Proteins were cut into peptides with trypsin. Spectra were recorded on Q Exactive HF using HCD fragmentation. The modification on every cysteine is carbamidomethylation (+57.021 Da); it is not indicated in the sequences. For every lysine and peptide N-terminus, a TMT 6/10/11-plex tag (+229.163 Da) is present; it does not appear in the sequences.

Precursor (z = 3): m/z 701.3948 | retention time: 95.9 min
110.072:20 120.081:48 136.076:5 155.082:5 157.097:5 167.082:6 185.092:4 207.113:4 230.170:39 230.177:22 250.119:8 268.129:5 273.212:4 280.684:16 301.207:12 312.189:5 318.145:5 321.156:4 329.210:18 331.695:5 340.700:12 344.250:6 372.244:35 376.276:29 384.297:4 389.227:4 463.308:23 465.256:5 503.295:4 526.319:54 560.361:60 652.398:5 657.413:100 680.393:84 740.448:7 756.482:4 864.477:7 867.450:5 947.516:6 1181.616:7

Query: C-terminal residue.
Lysine, written K.

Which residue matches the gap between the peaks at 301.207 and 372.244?
Between the peaks lies a gap of 71.037, matching alanine (A), for which the residue mass is 71.037.

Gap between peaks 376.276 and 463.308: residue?
A gap of 87.032 fits serine (S), residue mass 87.032.

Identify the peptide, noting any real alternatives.
AAPGPGPSTFSFVPPSK [almost certain]

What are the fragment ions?
376.276	y1
463.308	y2
560.361	y3
280.684	y3^2+
657.413	y4
329.210	y4^2+
756.482	y5
301.207	b1
372.244	b2
526.319	b4
680.393	b6
864.477	b8
947.516	b9-H2O
1181.616	b11-H2O
273.212	a1
344.250	a2
652.398	a6
155.082	int PG
157.097	int PS-CO
167.082	int PS-H2O
185.092	int PS
120.081	Imm-F
230.170	tag ion

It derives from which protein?
Nuclear pore complex protein Nup214 (NUP214, P35658), residues 511 to 527.

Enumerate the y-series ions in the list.
y1, y2, y3, y4 and y5.